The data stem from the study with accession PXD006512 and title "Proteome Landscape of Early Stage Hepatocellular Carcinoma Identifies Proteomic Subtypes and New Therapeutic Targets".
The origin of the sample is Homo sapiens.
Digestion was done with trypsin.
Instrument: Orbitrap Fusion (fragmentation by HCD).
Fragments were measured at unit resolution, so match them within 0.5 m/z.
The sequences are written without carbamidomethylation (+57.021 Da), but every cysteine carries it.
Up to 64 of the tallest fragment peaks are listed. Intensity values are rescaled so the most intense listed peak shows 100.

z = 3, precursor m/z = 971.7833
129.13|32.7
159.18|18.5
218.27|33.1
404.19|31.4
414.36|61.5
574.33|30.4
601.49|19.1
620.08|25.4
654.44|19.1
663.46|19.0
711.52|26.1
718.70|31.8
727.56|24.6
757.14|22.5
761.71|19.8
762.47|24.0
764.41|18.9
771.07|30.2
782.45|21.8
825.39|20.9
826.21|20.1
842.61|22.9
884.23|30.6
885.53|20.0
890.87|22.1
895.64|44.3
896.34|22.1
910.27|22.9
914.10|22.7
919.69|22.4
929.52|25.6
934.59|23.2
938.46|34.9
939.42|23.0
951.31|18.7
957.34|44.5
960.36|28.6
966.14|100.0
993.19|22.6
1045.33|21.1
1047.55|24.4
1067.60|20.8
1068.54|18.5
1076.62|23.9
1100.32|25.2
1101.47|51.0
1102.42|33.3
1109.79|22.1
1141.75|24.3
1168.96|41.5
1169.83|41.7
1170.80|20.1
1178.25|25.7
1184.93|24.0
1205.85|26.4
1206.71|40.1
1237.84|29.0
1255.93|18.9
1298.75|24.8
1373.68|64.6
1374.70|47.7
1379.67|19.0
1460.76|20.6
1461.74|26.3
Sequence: WGCVGHGALYHSQSPEAFFAHCPGIK
Chance of being right: 99%
Mass error: +0.2 ppm
Intensity explained: 49%
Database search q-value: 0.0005
Protein's organism: Homo sapiens
Ion assignments: y4 414.36, y5 574.33, y7 782.45, y8 929.52, y9 1076.62, y12 1373.68, y13 1460.76, y18++ 1045.33, y23++ 1255.93, y24+++ 890.87, b3 404.19, b8 825.39, b9 938.46, b10 1101.47, b11++ 620.08, b12++ 663.46, b13++ 727.56, b14++ 771.07, b16++ 884.23, b17++ 919.69, b18++ 993.19, y1-H2O 129.13, y7-H2O 764.41, y6 or b19+++ 711.52, p-H2O+++ 966.14, b9 iso1 939.42, b10 iso1 1102.42, y12 iso1 1374.70